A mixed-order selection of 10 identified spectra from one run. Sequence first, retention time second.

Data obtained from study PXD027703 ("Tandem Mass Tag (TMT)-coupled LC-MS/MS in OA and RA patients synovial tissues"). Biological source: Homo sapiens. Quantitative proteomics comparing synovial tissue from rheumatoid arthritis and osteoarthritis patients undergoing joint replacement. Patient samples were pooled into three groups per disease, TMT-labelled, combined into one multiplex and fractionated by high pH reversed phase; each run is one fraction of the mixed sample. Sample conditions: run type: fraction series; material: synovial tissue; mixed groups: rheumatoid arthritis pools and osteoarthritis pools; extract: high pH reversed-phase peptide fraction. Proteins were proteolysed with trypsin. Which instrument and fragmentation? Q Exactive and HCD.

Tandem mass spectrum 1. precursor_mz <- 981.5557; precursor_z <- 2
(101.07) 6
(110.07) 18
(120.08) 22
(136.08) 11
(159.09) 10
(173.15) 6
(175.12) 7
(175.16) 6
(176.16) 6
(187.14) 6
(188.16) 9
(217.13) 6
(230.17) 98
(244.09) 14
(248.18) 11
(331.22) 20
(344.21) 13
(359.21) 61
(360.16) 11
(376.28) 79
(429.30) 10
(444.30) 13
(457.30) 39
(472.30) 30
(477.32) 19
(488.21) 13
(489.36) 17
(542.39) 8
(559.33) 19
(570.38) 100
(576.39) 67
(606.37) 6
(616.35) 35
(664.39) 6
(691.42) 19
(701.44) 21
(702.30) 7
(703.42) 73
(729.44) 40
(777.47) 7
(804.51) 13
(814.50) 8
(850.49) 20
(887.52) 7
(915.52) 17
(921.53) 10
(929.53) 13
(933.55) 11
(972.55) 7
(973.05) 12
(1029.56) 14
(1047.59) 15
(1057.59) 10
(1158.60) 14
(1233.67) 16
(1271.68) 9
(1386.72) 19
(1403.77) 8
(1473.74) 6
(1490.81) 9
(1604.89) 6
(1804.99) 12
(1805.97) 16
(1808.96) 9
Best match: (tmt)-EISGLWNELDSLK(tmt) - firm, 99%
Interpreted peaks:
376.28  y1
489.36  y2
576.39  y3
691.42  y4
804.51  y5
933.55  y6
1047.59  y7
1233.67  y8
1403.77  y10
1490.81  y11
359.21  b1
472.30  b2
559.33  b3
616.35  b4
729.44  b5
915.52  b6
1029.56  b7
1158.60  b8
1271.68  b9
1386.72  b10
1473.74  b11
331.22  a1
444.30  a2
701.44  a5
887.52  a6
972.55  parent-H2O^2+
973.05  parent-NH3^2+
244.09  NE internal
159.09  imm(W)
230.17  tag ion
RT (min): 55.5

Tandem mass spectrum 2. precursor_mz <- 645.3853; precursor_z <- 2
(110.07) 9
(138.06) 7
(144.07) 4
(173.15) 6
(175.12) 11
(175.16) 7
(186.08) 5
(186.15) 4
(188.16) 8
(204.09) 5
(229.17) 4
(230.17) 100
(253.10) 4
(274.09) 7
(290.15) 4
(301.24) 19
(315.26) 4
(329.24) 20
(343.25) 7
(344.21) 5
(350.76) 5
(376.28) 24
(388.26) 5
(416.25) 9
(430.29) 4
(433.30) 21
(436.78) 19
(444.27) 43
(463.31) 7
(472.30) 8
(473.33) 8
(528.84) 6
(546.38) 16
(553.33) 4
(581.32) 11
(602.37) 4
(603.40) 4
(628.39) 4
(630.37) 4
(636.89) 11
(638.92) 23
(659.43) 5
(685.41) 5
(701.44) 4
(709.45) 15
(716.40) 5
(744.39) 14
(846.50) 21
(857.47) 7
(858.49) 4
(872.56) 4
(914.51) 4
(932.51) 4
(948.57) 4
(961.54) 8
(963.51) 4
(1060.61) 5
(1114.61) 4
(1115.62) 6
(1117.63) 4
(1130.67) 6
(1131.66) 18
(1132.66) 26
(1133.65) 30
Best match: (tmt)-VDHYLGK(tmt) - firm, 99%
Interpreted peaks:
376.28  y1
433.30  y2
546.38  y3
709.45  y4
846.50  y5
961.54  y6
329.24  b1
444.27  b2
581.32  b3
744.39  b4
857.47  b5
301.24  a1
553.33  a3
716.40  a4
110.07  imm(H)
230.17  tag ion
RT (min): 26.1

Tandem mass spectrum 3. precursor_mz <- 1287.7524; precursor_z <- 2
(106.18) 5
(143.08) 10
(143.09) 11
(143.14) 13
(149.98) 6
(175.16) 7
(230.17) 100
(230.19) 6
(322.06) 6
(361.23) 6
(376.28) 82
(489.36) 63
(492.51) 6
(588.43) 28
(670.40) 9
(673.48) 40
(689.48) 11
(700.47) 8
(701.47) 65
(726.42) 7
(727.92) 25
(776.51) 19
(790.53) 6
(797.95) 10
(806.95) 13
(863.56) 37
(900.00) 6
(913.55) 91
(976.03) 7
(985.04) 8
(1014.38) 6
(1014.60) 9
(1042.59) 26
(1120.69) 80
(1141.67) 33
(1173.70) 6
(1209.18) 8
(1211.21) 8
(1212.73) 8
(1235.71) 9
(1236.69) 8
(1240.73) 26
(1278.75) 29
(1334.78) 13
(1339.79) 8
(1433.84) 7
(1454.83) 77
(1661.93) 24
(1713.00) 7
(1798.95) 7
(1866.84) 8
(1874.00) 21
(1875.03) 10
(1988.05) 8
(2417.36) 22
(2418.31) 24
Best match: (tmt)-GGK(tmt)PDEVVVDGTVSSTVLK(tmt) - firm, 99%
Interpreted peaks:
376.28  y1
489.36  y2
588.43  y3
689.48  y4
776.51  y5
1120.69  y9
1235.71  y10
1334.78  y11
1433.84  y12
1661.93  y14
701.47  b3
913.55  b5
1042.59  b6
1141.67  b7
1240.73  b8
1339.79  b9
670.40  b9^2+
1454.83  b10
727.92  b10^2+
806.95  b12^2+
900.00  b14^2+
797.95  b12-H2O^2+
985.04  b16-H2O^2+
673.48  a3
1014.60  a6
1212.73  a8
1278.75  parent-H2O^2+
230.17  tag ion
RT (min): 36.0

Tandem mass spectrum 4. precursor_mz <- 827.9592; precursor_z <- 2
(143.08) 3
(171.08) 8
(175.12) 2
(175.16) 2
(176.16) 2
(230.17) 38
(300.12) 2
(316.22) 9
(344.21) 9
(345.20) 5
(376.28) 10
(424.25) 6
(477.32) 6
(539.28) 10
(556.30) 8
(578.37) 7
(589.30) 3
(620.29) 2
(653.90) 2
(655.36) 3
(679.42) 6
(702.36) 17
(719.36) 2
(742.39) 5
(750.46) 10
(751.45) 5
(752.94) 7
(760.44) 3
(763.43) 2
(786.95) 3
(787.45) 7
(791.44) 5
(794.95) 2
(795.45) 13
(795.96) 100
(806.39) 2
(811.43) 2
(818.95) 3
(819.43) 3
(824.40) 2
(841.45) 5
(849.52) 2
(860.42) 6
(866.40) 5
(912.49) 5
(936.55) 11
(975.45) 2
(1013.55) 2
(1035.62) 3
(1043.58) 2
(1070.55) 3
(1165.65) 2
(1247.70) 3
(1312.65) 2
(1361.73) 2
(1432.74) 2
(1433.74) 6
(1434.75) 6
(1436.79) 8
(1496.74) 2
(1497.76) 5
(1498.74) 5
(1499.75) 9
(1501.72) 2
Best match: (tmt)-NM(ox)EVSVATTTK(tmt) - firm, 99%
Interpreted peaks:
376.28  y1
477.32  y2
578.37  y3
679.42  y4
750.46  y5
849.52  y6
936.55  y7
1035.62  y8
344.21  b1
620.29  b3
719.36  b4
806.39  b5
1247.70  y10-CH4SO
655.36  b4-CH4SO
742.39  b5-CH4SO
1013.55  b8-CH4SO
316.22  a1
818.95  parent-H2O^2+
819.43  parent-NH3^2+
230.17  tag ion
RT (min): 21.3

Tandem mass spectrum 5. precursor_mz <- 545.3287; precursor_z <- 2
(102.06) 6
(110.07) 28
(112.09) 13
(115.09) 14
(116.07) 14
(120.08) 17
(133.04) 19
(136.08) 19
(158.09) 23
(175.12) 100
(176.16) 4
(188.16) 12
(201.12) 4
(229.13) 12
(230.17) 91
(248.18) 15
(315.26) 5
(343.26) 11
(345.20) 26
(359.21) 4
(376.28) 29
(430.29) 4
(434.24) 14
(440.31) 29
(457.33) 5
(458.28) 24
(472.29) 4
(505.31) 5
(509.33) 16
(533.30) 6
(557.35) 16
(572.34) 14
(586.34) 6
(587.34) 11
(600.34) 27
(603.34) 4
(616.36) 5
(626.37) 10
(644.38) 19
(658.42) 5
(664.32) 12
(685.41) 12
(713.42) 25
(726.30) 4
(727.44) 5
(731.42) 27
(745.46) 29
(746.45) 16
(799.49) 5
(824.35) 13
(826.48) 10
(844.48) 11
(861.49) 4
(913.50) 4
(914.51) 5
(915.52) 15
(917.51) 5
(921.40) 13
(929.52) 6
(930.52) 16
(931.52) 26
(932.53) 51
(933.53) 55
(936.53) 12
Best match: (tmt)-DLVSSLAR - firm, 99%
Interpreted peaks:
175.12  y1
533.30  y5
745.46  y7
345.20  b1
458.28  b2
557.35  b3
644.38  b4
731.42  b5
844.48  b6
915.52  b7
158.09  y1-NH3
229.13  y2-NH3
727.44  y7-H2O
626.37  b4-H2O
713.42  b5-H2O
826.48  b6-H2O
430.29  a2
112.09  imm(R-NH3)
230.17  tag ion
RT (min): 31.5

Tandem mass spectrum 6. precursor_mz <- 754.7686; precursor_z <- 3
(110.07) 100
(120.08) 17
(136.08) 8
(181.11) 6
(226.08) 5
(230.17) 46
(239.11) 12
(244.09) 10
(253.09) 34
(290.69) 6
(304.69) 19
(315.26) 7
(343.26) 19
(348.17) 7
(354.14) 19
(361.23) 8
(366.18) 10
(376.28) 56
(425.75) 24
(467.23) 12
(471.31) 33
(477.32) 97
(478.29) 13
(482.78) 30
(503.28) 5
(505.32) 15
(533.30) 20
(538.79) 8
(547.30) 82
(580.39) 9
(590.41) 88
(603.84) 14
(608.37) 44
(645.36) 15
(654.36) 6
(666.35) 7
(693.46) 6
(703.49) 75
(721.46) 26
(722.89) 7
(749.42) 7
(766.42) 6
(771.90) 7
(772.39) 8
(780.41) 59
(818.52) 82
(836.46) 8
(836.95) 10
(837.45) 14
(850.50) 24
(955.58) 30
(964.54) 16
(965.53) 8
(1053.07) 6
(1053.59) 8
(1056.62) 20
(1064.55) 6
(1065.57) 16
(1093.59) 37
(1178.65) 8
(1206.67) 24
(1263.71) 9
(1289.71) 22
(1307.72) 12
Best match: (tmt)-LQHLENELTHDIITK(tmt) - firm, 99%
Interpreted peaks:
376.28  y1
477.32  y2
590.41  y3
703.49  y4
818.52  y5
955.58  y6
478.29  y6^2+
1056.62  y7
343.26  b1
471.31  b2
608.37  b3
304.69  b3^2+
721.46  b4
361.23  b4^2+
850.50  b5
425.75  b5^2+
964.54  b6
482.78  b6^2+
1093.59  b7
547.30  b7^2+
1206.67  b8
603.84  b8^2+
1307.72  b9
654.36  b9^2+
722.89  b10^2+
780.41  b11^2+
836.95  b12^2+
1289.71  b9-H2O
645.36  b9-H2O^2+
771.90  b11-NH3^2+
315.26  a1
693.46  a4
226.08  EN-H2O internal
239.11  TH internal
244.09  EN internal
253.09  HD internal
354.14  THD internal
366.18  HDI internal
467.23  LTHD internal
110.07  imm(H)
230.17  tag ion
837.45  b12^2+ isotope
RT (min): 56.7

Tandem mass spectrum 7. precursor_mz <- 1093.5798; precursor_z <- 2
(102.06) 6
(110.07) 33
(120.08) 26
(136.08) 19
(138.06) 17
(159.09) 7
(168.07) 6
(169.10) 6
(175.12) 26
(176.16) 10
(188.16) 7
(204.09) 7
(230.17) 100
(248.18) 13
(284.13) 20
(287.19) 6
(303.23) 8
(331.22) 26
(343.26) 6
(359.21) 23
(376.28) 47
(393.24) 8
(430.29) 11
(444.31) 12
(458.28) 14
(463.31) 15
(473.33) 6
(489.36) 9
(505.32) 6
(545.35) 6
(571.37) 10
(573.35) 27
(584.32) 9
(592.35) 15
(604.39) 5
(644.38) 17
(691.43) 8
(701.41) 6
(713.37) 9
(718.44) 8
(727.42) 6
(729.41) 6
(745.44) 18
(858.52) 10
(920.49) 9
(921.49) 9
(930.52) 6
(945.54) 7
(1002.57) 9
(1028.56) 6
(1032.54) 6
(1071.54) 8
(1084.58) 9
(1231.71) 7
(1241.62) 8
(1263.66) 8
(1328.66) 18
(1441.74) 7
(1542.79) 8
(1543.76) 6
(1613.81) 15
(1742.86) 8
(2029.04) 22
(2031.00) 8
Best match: (tmt)-TLEATISGLTAGEEYVFR - firm, 99%
Interpreted peaks:
175.12  y1
584.32  y4
713.37  y5
1241.62  y11
1328.66  y12
1441.74  y13
1542.79  y14
1613.81  y15
1742.86  y16
331.22  b1
444.31  b2
573.35  b3
644.38  b4
745.44  b5
858.52  b6
945.54  b7
1002.57  b8
727.42  b5-H2O
303.23  a1
545.35  a3
1084.58  parent-H2O^2+
102.06  imm(E)
120.08  imm(F)
136.08  imm(Y)
230.17  tag ion
RT (min): 55.5

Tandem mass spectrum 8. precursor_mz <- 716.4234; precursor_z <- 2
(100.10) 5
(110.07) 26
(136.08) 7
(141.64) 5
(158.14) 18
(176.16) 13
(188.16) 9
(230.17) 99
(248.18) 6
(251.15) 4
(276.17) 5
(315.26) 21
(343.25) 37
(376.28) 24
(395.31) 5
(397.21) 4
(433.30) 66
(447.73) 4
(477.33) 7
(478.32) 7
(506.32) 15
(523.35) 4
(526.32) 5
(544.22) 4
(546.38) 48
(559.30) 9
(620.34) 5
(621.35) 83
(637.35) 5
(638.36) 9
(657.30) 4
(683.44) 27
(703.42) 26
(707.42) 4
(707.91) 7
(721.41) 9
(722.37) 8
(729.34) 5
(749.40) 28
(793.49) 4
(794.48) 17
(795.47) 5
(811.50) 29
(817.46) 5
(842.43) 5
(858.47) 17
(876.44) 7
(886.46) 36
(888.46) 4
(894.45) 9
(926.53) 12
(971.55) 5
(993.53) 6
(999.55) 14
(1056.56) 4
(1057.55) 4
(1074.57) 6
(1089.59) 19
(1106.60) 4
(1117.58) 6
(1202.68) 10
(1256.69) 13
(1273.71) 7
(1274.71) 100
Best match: (tmt)-LYDQHLGK(tmt) - firm, 99%
Interpreted peaks:
376.28  y1
433.30  y2
546.38  y3
683.44  y4
811.50  y5
926.53  y6
1089.59  y7
343.25  b1
506.32  b2
621.35  b3
749.40  b4
886.46  b5
999.55  b6
1056.56  b7
794.48  y5-NH3
315.26  a1
478.32  a2
721.41  a4
858.47  a5
971.55  a6
707.42  parent-H2O^2+
707.91  parent-NH3^2+
251.15  HL internal
544.22  YDQH internal
110.07  imm(H)
136.08  imm(Y)
230.17  tag ion
RT (min): 25.8

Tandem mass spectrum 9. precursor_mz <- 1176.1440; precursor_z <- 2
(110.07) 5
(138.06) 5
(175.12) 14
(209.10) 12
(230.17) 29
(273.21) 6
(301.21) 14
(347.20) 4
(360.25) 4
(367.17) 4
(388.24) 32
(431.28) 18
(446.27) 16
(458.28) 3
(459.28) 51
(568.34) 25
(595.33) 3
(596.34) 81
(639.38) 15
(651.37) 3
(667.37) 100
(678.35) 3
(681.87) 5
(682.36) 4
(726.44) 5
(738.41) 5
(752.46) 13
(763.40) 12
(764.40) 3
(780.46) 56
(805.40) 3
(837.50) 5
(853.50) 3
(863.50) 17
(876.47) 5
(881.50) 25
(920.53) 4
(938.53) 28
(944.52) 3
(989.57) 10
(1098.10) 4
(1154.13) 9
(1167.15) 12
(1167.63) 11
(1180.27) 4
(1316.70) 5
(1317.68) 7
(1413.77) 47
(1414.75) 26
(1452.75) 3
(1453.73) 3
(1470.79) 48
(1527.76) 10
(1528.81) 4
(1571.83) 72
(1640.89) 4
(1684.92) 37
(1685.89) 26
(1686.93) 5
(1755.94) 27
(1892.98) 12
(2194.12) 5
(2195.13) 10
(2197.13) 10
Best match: (tmt)-ASAHAITGPPTELITSEVTAR - firm, 99%
Interpreted peaks:
175.12  y1
347.20  y3
446.27  y4
763.40  y7
876.47  y8
989.57  y9
1316.70  y12
1413.77  y13
1470.79  y14
1571.83  y15
1684.92  y16
1755.94  y17
301.21  b1
388.24  b2
459.28  b3
596.34  b4
667.37  b5
780.46  b6
881.50  b7
938.53  b8
681.87  b12^2+
738.41  b13^2+
863.50  b7-H2O
273.21  a1
360.25  a2
431.28  a3
568.34  a4
639.38  a5
752.46  a6
1167.15  parent-H2O^2+
1167.63  parent-NH3^2+
209.10  AH internal
367.17  SAHA internal
651.37  PPTELI internal
110.07  imm(H)
230.17  tag ion
RT (min): 38.2

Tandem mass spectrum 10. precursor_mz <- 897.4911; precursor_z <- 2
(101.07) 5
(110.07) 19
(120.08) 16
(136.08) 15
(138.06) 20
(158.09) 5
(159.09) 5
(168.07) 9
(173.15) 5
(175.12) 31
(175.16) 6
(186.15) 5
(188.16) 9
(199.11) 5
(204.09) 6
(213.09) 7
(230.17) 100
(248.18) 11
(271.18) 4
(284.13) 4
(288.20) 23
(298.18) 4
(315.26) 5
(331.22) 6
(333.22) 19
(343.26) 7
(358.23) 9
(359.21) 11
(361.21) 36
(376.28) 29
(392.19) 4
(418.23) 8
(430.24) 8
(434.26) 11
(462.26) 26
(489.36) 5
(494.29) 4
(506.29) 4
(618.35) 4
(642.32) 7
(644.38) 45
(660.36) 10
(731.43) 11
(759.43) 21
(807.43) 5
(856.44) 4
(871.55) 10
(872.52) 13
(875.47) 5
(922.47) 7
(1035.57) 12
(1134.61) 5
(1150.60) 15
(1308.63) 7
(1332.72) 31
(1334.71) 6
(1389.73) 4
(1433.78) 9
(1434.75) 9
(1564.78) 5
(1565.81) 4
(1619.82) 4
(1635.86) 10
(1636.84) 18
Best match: (tmt)-MTPTVLYDVQELR - firm, 99%
Interpreted peaks:
175.12  y1
288.20  y2
644.38  y5
922.47  y7
1134.61  y9
1332.72  y11
1433.78  y12
361.21  b1
462.26  b2
660.36  b4
759.43  b5
872.52  b6
1035.57  b7
1150.60  b8
158.09  y1-NH3
271.18  y2-NH3
333.22  a1
434.26  a2
731.43  a5
199.11  TP internal
298.18  PTV internal
392.19  LYD internal
101.07  imm(Q)
136.08  imm(Y)
230.17  tag ion
RT (min): 47.4